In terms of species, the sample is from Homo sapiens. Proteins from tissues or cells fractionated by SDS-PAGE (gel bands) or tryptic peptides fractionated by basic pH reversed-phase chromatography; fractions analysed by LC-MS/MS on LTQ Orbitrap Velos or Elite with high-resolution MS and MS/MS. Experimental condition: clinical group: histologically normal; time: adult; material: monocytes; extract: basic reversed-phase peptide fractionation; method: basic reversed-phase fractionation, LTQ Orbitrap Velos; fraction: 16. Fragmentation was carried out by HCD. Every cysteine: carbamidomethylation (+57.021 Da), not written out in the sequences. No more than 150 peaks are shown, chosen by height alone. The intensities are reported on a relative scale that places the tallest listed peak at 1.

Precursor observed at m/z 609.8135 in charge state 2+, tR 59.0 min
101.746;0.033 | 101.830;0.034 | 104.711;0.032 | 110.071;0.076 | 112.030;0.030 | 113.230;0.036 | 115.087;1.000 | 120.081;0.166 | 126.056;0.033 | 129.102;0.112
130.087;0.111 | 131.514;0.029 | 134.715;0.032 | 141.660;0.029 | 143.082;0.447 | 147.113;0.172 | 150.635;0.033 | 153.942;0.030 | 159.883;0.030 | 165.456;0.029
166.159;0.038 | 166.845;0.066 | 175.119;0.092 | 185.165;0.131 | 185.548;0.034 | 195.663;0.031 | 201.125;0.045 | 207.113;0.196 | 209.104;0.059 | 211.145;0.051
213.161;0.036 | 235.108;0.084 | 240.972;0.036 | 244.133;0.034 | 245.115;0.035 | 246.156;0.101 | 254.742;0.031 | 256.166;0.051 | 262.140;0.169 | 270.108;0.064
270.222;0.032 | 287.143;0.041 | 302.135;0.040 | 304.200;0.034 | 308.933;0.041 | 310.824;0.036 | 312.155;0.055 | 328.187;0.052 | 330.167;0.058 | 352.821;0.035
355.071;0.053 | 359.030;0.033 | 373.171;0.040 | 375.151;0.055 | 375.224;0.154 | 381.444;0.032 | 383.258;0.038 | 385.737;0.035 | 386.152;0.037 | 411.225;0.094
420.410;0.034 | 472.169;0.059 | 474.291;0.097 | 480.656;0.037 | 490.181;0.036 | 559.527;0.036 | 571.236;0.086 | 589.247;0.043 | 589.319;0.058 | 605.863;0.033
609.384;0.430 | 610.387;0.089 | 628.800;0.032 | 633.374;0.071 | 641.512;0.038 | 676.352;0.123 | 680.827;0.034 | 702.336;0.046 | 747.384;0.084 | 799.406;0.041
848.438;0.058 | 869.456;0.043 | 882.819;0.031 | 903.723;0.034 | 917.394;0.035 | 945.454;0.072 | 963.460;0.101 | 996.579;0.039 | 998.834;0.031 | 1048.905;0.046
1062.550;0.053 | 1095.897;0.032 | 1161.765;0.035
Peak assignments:
147.113,y1
262.140,y2
375.224,y3
474.291,y4
589.319,y5
676.352,y6
747.384,y7
848.438,y8
963.460,y9
143.082,b1
256.166,b2
129.102,y1-H2O
130.087,y1-NH3
244.133,y2-H2O
245.115,y2-NH3
330.167,y6-NH3++
945.454,y9-H2O
115.087,a1
185.165,int(VL-CO)
213.161,int(VL)
302.135,int(SDV)
328.187,int(DVL)
373.171,int(ASDV)
375.151,int(DTAS)
Potential peptides: {"[+43.0058]-VLDTASDVLDK": "99%"}
Monoisotopic mass: 1217.6139 Da; Cleavages seen: 10 of 10; Order taken from the database: none